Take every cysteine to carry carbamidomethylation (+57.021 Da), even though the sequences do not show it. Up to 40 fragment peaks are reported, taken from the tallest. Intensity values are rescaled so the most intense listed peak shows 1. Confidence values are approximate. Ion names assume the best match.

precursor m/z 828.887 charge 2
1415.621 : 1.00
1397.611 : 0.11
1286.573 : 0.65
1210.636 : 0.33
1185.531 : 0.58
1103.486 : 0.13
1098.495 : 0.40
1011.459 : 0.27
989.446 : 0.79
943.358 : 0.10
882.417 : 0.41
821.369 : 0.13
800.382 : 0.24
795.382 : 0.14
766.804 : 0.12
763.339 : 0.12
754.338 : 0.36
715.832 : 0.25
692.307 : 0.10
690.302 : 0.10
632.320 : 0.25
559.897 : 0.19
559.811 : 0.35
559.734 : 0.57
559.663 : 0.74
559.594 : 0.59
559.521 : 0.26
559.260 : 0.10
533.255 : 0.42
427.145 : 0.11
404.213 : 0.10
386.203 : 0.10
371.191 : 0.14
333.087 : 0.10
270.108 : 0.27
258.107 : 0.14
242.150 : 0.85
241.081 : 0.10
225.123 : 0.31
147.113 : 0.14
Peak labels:
| m/z | ion |
|---|---|
| 147.113 | y1 |
| 404.213 | y3 |
| 533.255 | y4 |
| 632.320 | y5 |
| 795.382 | y6 |
| 882.417 | y7 |
| 1011.459 | y8 |
| 1098.495 | y9 |
| 1185.531 | y10 |
| 1286.573 | y11 |
| 1415.621 | y12 |
| 242.150 | b2 |
| 371.191 | b3 |
| 386.203 | y3-18 |
| 1397.611 | y12-18 |
| 763.339 | y13-18^2 |
| 225.123 | b2-17 |
| 258.107 | int QE |
Peptide call: LQETSSQ(+0.98)SYVEEQK
Confidence: 99%
Next best: none close
Modified residues: deamidation on Q7; Theoretical neutral mass: 1655.7526 Da; Cleavages seen: 11 of 13; Observed mass: 1655.759 Da; Residues whose order the peaks leave open: L1-Q2, E12-Q13

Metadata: The sample material stems from Homo sapiens. Sample conditions: strain: NB4; material: cells; medium: RPMI-1640; method: label-free nanoLC-MS/MS, Q Exactive, Top10 HCD. The digest was prepared with trypsin. Ion dissociation was performed by HCD.